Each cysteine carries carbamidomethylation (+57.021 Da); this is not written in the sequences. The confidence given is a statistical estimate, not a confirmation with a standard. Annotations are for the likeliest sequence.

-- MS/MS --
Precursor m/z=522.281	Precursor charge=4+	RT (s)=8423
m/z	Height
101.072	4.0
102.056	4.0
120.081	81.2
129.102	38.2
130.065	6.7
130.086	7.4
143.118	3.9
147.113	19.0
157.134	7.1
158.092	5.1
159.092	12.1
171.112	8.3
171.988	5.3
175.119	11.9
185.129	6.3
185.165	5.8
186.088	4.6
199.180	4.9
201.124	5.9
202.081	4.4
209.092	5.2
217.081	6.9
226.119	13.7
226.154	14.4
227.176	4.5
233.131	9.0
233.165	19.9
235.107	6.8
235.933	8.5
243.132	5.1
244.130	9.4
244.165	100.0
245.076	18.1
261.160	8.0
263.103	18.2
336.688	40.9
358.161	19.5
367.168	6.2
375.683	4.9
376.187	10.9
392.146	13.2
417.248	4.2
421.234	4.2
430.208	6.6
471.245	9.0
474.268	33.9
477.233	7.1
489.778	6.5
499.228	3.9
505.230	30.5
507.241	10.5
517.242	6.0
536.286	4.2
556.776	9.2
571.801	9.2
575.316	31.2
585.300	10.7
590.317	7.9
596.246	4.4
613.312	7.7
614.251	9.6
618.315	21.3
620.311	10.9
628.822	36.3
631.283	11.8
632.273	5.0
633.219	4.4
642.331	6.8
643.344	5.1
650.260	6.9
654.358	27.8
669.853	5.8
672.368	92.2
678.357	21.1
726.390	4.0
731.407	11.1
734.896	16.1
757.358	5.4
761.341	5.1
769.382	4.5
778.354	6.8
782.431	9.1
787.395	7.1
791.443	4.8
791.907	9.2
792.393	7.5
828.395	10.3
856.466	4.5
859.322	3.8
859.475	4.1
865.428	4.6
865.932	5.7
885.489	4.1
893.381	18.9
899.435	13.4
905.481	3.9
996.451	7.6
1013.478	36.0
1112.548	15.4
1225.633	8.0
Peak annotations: y2 = 244.165; immonium F = 120.081; y1-H2O = 129.102; y11^2 = 628.822; b4 = 505.230; b5 = 618.315; y12^2 = 678.357; a2 = 233.165; internal-DEI = 358.161; y1 = 147.113; y13^2 = 734.896; y2-H2O = 226.154; internal-FDE = 392.146; b6 = 731.407; y11-NH3^2 = 620.311; b3 = 376.187; y10^2 = 571.801; y14-H2O^2 = 782.431; internal-DEIL = 471.245; b2 = 261.160; a5 = 590.317; y1-NH3 = 130.086; a4 = 477.233; y14^2 = 791.443; y9^2 = 536.286; y7 = 885.489; y13-NH3^2 = 726.390; immonium Q = 101.072; immonium E = 102.056
Proposed peptide: IFDEILVNAADNKQRDPK 0.99
Formula: C91H148N26O30
Organism: Homo sapiens
Neutral mass: 2085.095 Da

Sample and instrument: This one is from Homo sapiens. Dissociation method: HCD.